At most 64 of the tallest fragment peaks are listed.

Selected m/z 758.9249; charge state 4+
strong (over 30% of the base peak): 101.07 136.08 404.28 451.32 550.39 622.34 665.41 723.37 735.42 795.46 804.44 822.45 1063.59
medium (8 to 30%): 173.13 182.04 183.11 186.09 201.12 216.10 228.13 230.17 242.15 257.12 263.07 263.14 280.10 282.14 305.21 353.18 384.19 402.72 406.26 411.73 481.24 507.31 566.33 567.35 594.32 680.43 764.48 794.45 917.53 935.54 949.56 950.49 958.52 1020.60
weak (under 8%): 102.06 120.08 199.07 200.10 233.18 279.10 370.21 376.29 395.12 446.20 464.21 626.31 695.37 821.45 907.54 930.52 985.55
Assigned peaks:
451.32 → y1
550.39 → y2
665.41 → y3
764.48 → y4
949.56 → y6
1020.60 → y7
985.55 → y16++
406.26 → b1
507.31 → b2
622.34 → b3
735.42 → b4
822.45 → b5
935.54 → b6
1063.59 → b7
804.44 → b5-H2O
917.53 → b6-H2O
907.54 → a6
173.13 → internal-IS-CO
183.11 → internal-IS-H2O
186.09 → internal-GQ
200.10 → internal-AQ
201.12 → internal-IS
228.13 → internal-VQ
242.15 → internal-IQ
257.12 → internal-QAG
282.14 → internal-PPS
353.18 → internal-PPSA
384.19 → internal-PSAQ
481.24 → internal-PPSAQ
594.32 → internal-PPSAQL
626.31 → internal-PSAQLE
101.07 → imm. Q
102.06 → imm. E
305.21 → intact tag
Best candidate: (tmtpro)-TTDISIQPPSAQLEVQAGQVDVK(tmtpro)
Probability: 99%
Bonds covered: 13 of 22 | Taxon: Homo sapiens | Order not shown by the fragments: P8-Q16, G18-Q19

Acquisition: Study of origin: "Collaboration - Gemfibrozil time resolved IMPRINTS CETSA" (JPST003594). The sample analysed here came from Homo sapiens. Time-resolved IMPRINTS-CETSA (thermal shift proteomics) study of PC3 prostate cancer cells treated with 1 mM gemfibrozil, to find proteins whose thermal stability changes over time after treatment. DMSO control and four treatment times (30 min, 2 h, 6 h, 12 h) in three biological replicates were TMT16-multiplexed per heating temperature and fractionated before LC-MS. Sample details: strain: PC3; fraction: 7. Protein cleavage by trypsin. Setup: Q Exactive, HCD.